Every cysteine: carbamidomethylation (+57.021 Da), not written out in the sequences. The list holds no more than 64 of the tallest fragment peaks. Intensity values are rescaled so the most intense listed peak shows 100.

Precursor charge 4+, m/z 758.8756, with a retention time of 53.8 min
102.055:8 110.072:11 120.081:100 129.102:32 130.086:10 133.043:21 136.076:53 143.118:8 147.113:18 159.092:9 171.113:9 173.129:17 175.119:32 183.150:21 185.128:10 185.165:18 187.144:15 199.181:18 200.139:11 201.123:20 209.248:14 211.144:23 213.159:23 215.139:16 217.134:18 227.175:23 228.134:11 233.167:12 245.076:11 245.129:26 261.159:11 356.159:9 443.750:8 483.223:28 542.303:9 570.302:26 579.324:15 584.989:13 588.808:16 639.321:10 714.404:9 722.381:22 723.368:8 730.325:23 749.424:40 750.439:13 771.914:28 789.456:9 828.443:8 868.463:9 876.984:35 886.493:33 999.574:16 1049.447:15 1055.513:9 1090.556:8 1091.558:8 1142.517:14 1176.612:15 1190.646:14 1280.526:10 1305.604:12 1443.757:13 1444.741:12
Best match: GRQ(+0.98)AGVCFGDSGSPLVCNGLIHGIASFVR [0.85]
Modifications: deamidation on Q3; Intensity explained: 58%; Backbone bonds with an ion: 12 of 28; Protein match: Neutrophil elastase (ELANE, P08246); Protein positions: 192-220; Taxon: Homo sapiens; Measured neutral mass: 3031.473 Da; Order not fixed by the main ion series: G1-V6, F8-D10, S11-S13, C17-L20, G23-I24, A25-V28
Peak assignments:
- y1, 175.119
- y5, 579.324
- y7, 749.424
- y8, 886.493
- y8 2+, 443.750
- y9, 999.574
- y13, 1443.757
- y13 2+, 722.381
- y14 2+, 771.914
- y15 2+, 828.443
- y16 2+, 876.984
- y16 3+, 584.989
- b6, 570.302
- b7, 730.325
- b10, 1049.447
- b13, 1280.526
- b22 2+, 1142.517
- y8-H2O, 868.463
- a6, 542.303
- int GL-CO, 143.118
- int GL, 171.113
- int PL-CO, 183.150
- int IA, 185.128
- int LV-CO, 185.165
- int LI-CO, 199.181
- int PL, 211.144
- int LV, 213.159
- int LI, 227.175
- int AGV, 228.134
- imm. H, 110.072
- imm. F, 120.081
- imm. C(cam), 133.043

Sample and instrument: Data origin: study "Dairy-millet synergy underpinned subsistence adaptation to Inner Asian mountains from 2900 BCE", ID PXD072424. This sample is of Homo sapiens origin. Enzymatic digestion was performed using trypsin. Run on Q Exactive HF.